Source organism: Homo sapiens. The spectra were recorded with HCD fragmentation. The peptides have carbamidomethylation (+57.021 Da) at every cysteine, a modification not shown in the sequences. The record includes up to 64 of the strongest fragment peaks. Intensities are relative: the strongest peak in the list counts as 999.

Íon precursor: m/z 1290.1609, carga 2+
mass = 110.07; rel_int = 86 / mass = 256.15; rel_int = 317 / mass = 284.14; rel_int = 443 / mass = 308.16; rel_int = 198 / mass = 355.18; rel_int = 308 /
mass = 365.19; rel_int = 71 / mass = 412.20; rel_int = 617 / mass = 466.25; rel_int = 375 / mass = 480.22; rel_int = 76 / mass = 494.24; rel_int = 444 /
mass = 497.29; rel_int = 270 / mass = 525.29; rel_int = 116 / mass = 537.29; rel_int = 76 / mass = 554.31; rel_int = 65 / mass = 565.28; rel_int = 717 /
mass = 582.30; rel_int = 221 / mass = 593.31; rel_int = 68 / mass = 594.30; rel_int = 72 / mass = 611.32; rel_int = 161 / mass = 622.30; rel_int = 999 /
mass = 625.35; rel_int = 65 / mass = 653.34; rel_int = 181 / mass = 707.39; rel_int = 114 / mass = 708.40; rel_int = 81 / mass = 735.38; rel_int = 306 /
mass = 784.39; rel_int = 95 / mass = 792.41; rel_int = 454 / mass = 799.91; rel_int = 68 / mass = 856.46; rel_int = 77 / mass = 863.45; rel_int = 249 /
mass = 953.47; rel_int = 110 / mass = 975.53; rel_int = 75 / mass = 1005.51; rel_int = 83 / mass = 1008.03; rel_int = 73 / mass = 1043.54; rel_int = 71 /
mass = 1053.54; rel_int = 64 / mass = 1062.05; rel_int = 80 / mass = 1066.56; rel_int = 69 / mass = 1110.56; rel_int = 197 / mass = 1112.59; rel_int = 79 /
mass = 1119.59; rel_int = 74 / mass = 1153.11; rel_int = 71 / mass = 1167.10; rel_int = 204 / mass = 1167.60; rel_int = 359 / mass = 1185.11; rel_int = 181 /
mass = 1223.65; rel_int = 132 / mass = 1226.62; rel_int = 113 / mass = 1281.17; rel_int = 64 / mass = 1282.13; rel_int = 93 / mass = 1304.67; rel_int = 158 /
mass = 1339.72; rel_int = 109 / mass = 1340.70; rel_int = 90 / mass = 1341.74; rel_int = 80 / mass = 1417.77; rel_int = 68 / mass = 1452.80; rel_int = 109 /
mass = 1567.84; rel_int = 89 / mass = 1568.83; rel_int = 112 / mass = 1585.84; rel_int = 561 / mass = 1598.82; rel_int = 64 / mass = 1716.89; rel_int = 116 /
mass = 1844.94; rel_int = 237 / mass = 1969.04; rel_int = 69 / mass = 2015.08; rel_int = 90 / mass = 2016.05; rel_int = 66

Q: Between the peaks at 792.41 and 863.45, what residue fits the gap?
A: The spacing of 71.04 matches alanine (A), whose residue mass is 71.04.

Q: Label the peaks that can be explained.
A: {"y5": 611.32, "y8": 953.47, "y9": 1066.56, "y10": 1167.60, "y11": 1304.67, "y12": 1417.77, "y14": 1585.84, "y15": 1716.89, "y17": 1844.94, "y19": 2015.08, "y19++": 1008.03, "y20++": 1043.54, "y22++": 1185.11, "b3": 308.16, "b4": 494.24, "b5": 565.28, "b6": 622.30, "b7": 735.38, "b8": 792.41, "b9": 863.45, "b19": 1969.04, "b20++": 1053.54, "b21++": 1110.56, "b22++": 1167.10, "b23++": 1223.65, "y5-H2O": 593.31, "y5-NH3": 594.30, "y14-H2O": 1567.84, "y14-NH3": 1568.83, "a4": 466.25, "a5": 537.29, "p-H2O++": 1281.17, "int PW-CO": 256.15, "int PW": 284.14, "int PWA": 355.18, "int HNL": 365.19, "int PWAG": 412.20, "int NLDH": 480.22, "int PWAGI": 525.29, "int PWAGIG": 582.30, "imm H": 110.07}

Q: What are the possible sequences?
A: (pyro)-QVPWAGIGAMPALHTLNLDHNLID
Match confidence: 99%
Next best: -

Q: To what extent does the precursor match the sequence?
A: Theory gives m/z 1290.1574; the error is then +2.7 ppm.